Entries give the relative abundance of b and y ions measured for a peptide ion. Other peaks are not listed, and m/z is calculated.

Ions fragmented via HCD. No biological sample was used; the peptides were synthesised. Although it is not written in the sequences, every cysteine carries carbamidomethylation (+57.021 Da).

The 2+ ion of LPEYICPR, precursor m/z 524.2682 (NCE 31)
175.119(2.6) = y1
211.144(7.9) = b2
272.172(6.8) = y2
273.147(0.5) = y4^2
340.187(4.3) = b3
354.679(0.7) = y5^2
419.200(0.2) = y6^2
432.202(15.5) = y3
467.726(100.0) = y7^2
503.250(2.9) = b4
545.286(21.3) = y4
616.334(0.5) = b5
708.350(55.2) = y5
837.392(47.6) = y6
934.445(17.8) = y7

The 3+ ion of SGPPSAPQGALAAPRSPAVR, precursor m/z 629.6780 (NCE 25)
145.061(1.4) = b2
175.119(2.0) = y1
242.114(14.6) = b3
339.166(5.8) = b4
391.735(0.8) = y7^2
426.198(3.6) = b5
497.235(19.2) = b6
519.314(1.0) = y10^2
583.344(4.1) = y12^2
647.373(0.9) = y13^2
695.899(100.0) = y14^2
731.418(20.2) = y15^2
774.934(19.8) = y16^2
823.460(81.5) = y17^2

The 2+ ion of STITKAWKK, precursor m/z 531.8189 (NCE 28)
147.113(17.6) = y1
189.087(10.1) = b2
275.208(4.5) = y2
302.171(1.7) = b3
330.713(0.9) = y5^2
381.237(1.2) = y6^2
403.219(4.9) = b4
437.779(15.7) = y7^2
461.287(3.8) = y3
488.303(8.8) = y8^2
531.314(58.5) = b5
532.324(100.0) = y4
602.351(6.4) = b6
660.419(10.4) = y5
761.467(27.1) = y6
788.430(7.3) = b7
874.551(15.5) = y7
916.525(7.0) = b8

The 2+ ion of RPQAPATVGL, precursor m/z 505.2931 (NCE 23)
132.102(18.1) = y1
189.123(68.1) = y2
254.161(2.3) = b2
288.192(16.2) = y3
311.177(0.6) = b6^2
361.701(13.7) = b7^2
382.220(1.1) = b3
389.239(3.3) = y4
411.235(16.4) = b8^2
439.746(37.2) = b9^2
453.257(7.6) = b4
550.310(0.7) = b5
557.329(5.9) = y6
621.347(13.7) = b6
628.366(0.9) = y7
722.394(76.5) = b7
821.463(100.0) = b8
878.484(37.0) = b9

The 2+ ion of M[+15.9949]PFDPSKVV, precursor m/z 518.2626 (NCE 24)
118.086(14.5) = y1
217.155(39.7) = y2
245.095(21.3) = b2
265.171(12.4) = y5^2
345.250(3.8) = y3
392.164(11.8) = b3
410.189(23.9) = b7^2
432.282(1.8) = y4
444.745(8.9) = y8^2
459.723(100.0) = b8^2
507.191(44.3) = b4
529.334(71.5) = y5
604.244(1.6) = b5
644.361(23.5) = y6
691.276(21.4) = b6
791.430(22.9) = y7
819.371(53.8) = b7
888.483(15.1) = y8
918.439(12.0) = b8

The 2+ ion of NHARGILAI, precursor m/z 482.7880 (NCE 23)
132.102(18.8) = y1
203.139(29.1) = y2
252.109(29.2) = b2
316.223(7.0) = y3
323.146(3.4) = b3
325.180(14.4) = b6^2
381.722(73.8) = b7^2
417.241(100.0) = b8^2
425.767(16.9) = y8^2
479.247(2.0) = b4
642.430(5.2) = y6
649.353(15.9) = b6
713.467(38.1) = y7
762.437(36.3) = b7
833.474(22.4) = b8

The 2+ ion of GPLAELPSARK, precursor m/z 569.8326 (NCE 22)
147.113(5.2) = y1
155.081(14.4) = b2
268.166(19.1) = b3
339.203(19.8) = b4
436.253(14.0) = y8^2
461.283(1.3) = y4
468.245(20.7) = b5
492.795(4.1) = y9^2
496.780(3.2) = b10^2
541.322(6.0) = y10^2
558.336(100.0) = y5
581.329(44.5) = b6
671.420(40.9) = y6
800.462(46.1) = y7
871.500(31.7) = y8
984.584(12.4) = y9
992.552(2.0) = b10

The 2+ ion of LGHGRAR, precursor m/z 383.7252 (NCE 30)
171.113(8.2) = b2
175.119(48.9) = y1
230.143(4.2) = y4^2
246.156(11.7) = y2
298.672(85.6) = y5^2
308.172(24.3) = b3
327.183(100.0) = y6^2
365.193(1.8) = b4
459.279(30.0) = y4
521.294(13.8) = b5
592.331(13.5) = b6
596.338(6.9) = y5
653.359(10.6) = y6

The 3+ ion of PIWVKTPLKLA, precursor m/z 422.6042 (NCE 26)
203.139(18.9) = y2
211.144(50.3) = b2
271.189(87.5) = y5^2
321.713(20.3) = y6^2
331.234(23.9) = y3
363.221(39.0) = b6^2
385.760(4.3) = y7^2
397.223(68.5) = b3
411.747(1.8) = b7^2
435.295(2.8) = y8^2
444.318(16.1) = y4
468.289(16.5) = b8^2
496.292(38.9) = b4
528.334(34.4) = y9^2
532.337(6.5) = b9^2
541.371(100.0) = y5
584.876(16.9) = y10^2
588.879(2.9) = b10^2
624.387(20.8) = b5
642.419(23.3) = y6
725.434(13.2) = b6
770.513(11.4) = y7
869.582(7.9) = y8
935.571(3.1) = b8

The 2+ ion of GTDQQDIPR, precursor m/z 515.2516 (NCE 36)
159.076(11.4) = b2
175.119(22.3) = y1
272.172(100.0) = y2
274.103(3.0) = b3
314.674(0.6) = y5^2
385.256(46.5) = y3
402.162(3.7) = b4
500.283(44.0) = y4
530.221(0.9) = b5
628.341(48.8) = y5
645.247(0.8) = b6
756.400(23.3) = y6
855.384(1.6) = b8
871.427(24.8) = y7

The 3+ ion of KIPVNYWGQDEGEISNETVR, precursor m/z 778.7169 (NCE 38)
175.119(22.1) = y1
242.186(8.8) = b2
274.187(6.8) = y2
358.211(4.0) = b6^2
375.235(18.1) = y3
438.307(1.7) = b4
474.243(24.2) = y8^2
504.278(8.8) = y4
552.350(1.6) = b5
601.304(4.9) = b10^2
618.321(23.7) = y5
705.353(100.0) = y6
715.414(5.1) = b6
717.329(4.4) = y13^2
818.437(50.8) = y7
901.493(3.6) = b7
947.479(11.9) = y8
1004.501(38.8) = y9
1133.543(9.2) = y10
1201.600(1.6) = b10
1248.570(11.0) = y11
1433.650(5.1) = y13